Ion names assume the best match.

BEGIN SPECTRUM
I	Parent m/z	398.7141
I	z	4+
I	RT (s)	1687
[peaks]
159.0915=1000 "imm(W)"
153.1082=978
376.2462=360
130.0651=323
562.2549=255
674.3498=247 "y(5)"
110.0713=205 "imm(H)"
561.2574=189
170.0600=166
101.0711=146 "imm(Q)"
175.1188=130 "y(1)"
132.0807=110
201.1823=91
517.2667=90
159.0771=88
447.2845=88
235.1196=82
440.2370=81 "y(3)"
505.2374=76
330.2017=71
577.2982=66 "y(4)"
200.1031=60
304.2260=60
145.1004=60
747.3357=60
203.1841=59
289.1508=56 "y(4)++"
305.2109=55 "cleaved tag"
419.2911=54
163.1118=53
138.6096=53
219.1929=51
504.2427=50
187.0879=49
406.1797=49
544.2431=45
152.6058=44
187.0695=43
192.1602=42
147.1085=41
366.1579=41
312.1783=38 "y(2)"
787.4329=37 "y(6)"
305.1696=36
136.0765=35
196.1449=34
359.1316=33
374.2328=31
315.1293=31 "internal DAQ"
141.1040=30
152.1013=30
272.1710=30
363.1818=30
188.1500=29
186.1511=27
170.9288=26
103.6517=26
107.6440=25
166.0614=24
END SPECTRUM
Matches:
#1 [iTRAQ8plex]-WDAQLPHQHR: 99%
Precursor mass error: -3.1 ppm | Intensity explained: 33% | Bonds covered: 6 of 9 | Measured neutral mass: 1590.827 Da

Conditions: Organism(s): Capra hircus. Experimental condition: strain: Anhui white goat; material: ovary; itraq mix: prepubertal and pubertal ovaries. Digestion enzyme: trypsin. Instrument = Q Exactive HF.